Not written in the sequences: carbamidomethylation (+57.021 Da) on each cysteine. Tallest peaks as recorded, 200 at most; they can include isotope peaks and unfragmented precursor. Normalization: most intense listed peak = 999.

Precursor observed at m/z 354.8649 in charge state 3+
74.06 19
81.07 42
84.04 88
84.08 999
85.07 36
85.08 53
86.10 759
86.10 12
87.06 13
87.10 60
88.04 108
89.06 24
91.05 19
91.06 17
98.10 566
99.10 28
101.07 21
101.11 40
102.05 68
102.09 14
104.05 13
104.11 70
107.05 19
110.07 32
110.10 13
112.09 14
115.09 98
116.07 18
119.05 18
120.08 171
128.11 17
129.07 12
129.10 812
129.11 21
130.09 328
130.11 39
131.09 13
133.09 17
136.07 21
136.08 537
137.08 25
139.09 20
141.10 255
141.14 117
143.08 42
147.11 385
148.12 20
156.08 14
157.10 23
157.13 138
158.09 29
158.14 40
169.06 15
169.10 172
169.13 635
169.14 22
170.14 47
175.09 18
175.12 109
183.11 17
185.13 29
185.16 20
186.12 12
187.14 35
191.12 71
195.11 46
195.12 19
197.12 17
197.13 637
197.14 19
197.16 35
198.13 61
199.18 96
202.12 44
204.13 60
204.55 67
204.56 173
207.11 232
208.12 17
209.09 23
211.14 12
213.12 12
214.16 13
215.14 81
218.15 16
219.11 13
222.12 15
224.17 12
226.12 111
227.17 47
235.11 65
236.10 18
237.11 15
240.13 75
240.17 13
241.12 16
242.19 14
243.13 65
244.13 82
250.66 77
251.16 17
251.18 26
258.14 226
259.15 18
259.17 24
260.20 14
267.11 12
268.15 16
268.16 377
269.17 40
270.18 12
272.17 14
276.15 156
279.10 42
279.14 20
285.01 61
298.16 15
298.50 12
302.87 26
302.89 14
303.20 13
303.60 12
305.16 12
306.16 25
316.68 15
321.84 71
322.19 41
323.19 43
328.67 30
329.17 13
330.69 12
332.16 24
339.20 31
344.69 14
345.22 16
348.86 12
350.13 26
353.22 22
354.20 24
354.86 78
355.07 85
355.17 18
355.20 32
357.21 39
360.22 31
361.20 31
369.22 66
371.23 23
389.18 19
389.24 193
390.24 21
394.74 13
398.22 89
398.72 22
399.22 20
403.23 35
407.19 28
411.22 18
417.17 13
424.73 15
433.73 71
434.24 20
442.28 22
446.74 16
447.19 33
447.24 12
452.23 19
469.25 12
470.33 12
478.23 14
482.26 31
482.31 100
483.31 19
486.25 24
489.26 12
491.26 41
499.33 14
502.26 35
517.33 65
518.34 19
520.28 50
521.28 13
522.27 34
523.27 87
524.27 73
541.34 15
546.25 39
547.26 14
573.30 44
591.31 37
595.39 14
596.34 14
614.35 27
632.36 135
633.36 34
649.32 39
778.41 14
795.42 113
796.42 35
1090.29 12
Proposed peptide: (+26)-VAAYDKLEK (80%)
Measured neutral mass: 1061.573 Da
Peaks accounted for:
ion	m/z
y1++	74.06
immonium E-H2O	84.04
immonium K-NH3	84.08
immonium K-NH3 13C	85.08
immonium L/I	86.10
immonium L/I 13C	87.10
immonium D	88.04
a1	98.10
a1 13C	99.10
immonium K	101.11
immonium E	102.05
AA-CO internal	115.09
y1-H2O	129.10
y1-NH3	130.09
y1-H2O 13C	130.11
y1-NH3 13C	131.09
immonium Y	136.08
immonium Y 13C	137.08
AA internal	143.08
y1	147.11
y1 13C	148.12
a2	169.13
a2 13C	170.14
y3++	195.12
b2	197.13
b2 13C	198.13
AY-CO internal	207.11
AY-CO internal 13C	208.12
LE-CO internal	215.14
AY internal	235.11
a3	240.17
KL internal	242.19
LE internal	243.13
DK internal	244.13
y4-NH3++	250.66
y4-NH3++ 13C	251.16
y2-H2O	258.14
y2-H2O 13C	259.15
y4++	259.17
b3	268.16
b3 13C	269.17
y2	276.15
YD internal	279.10
y5++	316.68
b6-H2O++	328.67
b6-H2O++ 13C	329.17
p-H2O+++	348.86
AYD internal	350.13
p+++	354.86
p+++ 13C	355.20
DKL internal	357.21
y3-H2O	371.23
y3	389.24
y3 13C	390.24
y6++	398.22
y6++ 13C	398.72
YDK internal	407.19
y7-H2O++	424.73
y7++	433.73
y7++ 13C	434.24
y8++	469.25
AYDK internal	478.23
DKLE internal	486.25
y4-H2O	499.33
y4	517.33
y4 13C	518.34
YDKL internal	520.28
YDKL internal 13C	521.28
b5	546.25
b5 13C	547.26
y5-H2O	614.35
y5	632.36
y5 13C	633.36
y6	795.42
y6 13C	796.42

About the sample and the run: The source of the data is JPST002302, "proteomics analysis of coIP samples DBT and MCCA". Organism(s): Mus musculus. Sample conditions: genotype: wild type; treatment: anti-MCCA antibody pull-down. Proteins were digested with trypsin. Spectra from Q Exactive, fragmentation method HCD.